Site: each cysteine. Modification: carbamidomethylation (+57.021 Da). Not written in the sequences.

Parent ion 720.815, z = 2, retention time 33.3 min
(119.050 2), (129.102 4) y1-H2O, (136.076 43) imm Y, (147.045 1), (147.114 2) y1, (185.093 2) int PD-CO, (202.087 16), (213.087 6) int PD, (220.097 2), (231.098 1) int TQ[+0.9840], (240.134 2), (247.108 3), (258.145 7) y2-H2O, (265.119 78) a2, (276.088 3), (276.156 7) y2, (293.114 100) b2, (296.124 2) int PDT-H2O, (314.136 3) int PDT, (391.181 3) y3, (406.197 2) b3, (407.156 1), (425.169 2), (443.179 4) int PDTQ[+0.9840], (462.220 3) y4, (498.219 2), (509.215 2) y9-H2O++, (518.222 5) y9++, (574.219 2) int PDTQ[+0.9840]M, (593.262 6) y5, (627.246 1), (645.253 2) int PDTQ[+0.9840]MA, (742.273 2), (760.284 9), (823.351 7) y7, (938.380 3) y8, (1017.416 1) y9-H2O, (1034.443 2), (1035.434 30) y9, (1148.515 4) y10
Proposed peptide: YEIPDTQ[+0.9840]MADEK, very high
Mods: deamidation on Q7; Molecular formula: C61H93N13O25S; Calculated mass: 1439.6126 Da; Protein: Acid-sensing ion channel 1 (ASIC1, P78348); Position in protein: 122-133; Taxon: Homo sapiens; Order taken from the database: Y1-E2, T6-Q7

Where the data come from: organism=Homo sapiens. The protease here was trypsin. Precursor fragmentation: HCD.